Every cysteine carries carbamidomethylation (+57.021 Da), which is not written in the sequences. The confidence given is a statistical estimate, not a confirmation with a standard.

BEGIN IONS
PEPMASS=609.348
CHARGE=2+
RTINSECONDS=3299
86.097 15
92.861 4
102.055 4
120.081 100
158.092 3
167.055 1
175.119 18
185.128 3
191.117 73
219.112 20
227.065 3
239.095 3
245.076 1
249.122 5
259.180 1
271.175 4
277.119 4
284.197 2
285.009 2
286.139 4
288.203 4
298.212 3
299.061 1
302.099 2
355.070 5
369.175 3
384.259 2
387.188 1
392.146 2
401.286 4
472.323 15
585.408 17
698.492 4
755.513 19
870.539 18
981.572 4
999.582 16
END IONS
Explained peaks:
* 120.08 = immonium F
* 191.12 = a2
* 219.11 = b2
* 755.51 = y7
* 175.12 = y1
* 870.54 = y8
* 585.41 = y5
* 999.58 = y9
* 86.10 = immonium L/I
* 472.32 = y4
* 249.12 = internal FE-CO
* 102.06 = immonium E
* 288.20 = y2
* 401.29 = y3
* 698.49 = y6
* 277.12 = internal FE
* 286.14 = internal DGL
* 981.57 = y9-H2O
* 271.18 = y2-NH3
* 158.09 = y1-NH3
* 298.21 = internal LLA
* 227.07 = internal ED-H2O
* 185.13 = internal LA
* 302.10 = internal EDG
* 384.26 = y3-NH3
* 284.20 = internal GLL
* 392.15 = internal FED
* 245.08 = internal ED
Candidates:
  AFEDGLLALLR: 99%
Modifications: none | Calculated monoisotopic mass: 1216.6816 Da | Share of listed intensity explained: 94%

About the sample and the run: Microbial communities from a methane-fed bioreactor using selenate as the electron acceptor were studied to link community members to methane oxidation and selenate reduction. Metagenomes from biological replicates served as the protein database for metaproteomic detection of expressed proteins. Sample details: organism: bioreactor microbial community (Methylocystis, Pseudoxanthomonas, Meiothermus); treatment: methane with selenate as electron acceptor. The enzyme used for digestion was trypsin. For these measurements the instrument was Q Exactive Plus and fragmentation was done by HCD.